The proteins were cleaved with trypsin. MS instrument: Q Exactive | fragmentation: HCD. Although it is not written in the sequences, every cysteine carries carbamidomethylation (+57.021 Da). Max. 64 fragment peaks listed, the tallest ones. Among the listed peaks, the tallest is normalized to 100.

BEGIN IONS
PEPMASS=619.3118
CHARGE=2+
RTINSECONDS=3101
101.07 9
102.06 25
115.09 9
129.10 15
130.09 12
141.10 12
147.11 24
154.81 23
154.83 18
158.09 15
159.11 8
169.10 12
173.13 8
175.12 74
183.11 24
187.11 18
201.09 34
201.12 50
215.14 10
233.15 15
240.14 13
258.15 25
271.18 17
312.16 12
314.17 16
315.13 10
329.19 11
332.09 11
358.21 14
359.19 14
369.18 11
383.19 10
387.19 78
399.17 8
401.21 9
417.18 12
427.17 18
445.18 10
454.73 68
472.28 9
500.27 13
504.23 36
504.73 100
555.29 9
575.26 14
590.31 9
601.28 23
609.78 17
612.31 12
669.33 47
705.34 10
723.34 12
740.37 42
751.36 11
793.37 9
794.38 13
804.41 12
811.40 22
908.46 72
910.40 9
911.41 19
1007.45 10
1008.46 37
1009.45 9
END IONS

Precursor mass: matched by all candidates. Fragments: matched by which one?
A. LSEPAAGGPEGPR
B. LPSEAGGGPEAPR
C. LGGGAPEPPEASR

LSEPAAGGPEGPR, choice A. Totals of matched b and y ions: 10 for A, 6 for B and 1 for C.

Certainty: 0.99
Peak assignments:
mz,ion
175.12,y1
329.19,y3
555.29,y5
612.31,y6
669.33,y7
740.37,y8
811.40,y9
908.46,y10
454.73,y10²⁺
201.12,b2
158.09,y1-NH3
723.34,y8-NH3
794.38,y9-NH3
183.11,b2-H2O
312.16,b3-H2O
173.13,a2
240.14,internal PAA
369.18,internal EPAA
102.06,Imm-E